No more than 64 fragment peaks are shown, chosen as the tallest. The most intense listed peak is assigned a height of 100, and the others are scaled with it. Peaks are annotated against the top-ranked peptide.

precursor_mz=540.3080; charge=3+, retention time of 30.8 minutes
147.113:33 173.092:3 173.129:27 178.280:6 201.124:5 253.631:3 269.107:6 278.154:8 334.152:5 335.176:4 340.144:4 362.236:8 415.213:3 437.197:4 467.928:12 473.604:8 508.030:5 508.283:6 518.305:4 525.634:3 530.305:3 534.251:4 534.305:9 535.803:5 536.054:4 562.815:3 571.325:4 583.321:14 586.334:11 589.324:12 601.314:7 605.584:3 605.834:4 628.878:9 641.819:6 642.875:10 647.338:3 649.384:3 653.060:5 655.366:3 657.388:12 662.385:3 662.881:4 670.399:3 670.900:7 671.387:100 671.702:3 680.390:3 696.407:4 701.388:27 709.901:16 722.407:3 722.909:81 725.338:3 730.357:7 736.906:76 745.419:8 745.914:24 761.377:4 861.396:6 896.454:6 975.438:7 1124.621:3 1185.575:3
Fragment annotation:
y1	147.113
y2	278.154
y3	335.176
y8	896.454
y12²⁺	709.901
y12³⁺	473.604
b2	201.124
b6²⁺	362.236
b10²⁺	586.334
b11²⁺	642.875
b12²⁺	671.387
b13²⁺	736.906
y12-NH3²⁺	701.388
b12-H2O²⁺	662.385
a2	173.129
prec-H2O³⁺	534.305
Top candidate: SLPLRRPSYTLGMK (prob. 0.99)
Modifications: none
Chemical formula: C72H123N21O19S
Monoisotopic mass: 1617.9025 Da
Explained intensity: 51%
Bond coverage: 6 of 13
Measured neutral mass: 1617.902 Da
Residues the ladder does not order: S1-L2, P3-R6, P7-T10

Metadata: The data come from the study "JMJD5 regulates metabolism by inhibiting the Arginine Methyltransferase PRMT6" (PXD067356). The study covers Homo sapiens and Mus musculus. Recorded for this sample: genotype: JMJD5 catalytically dead mutant. Protein digestion was performed with trypsin. Spectra were acquired by HCD fragmentation; the instrument was Orbitrap Fusion Lumos.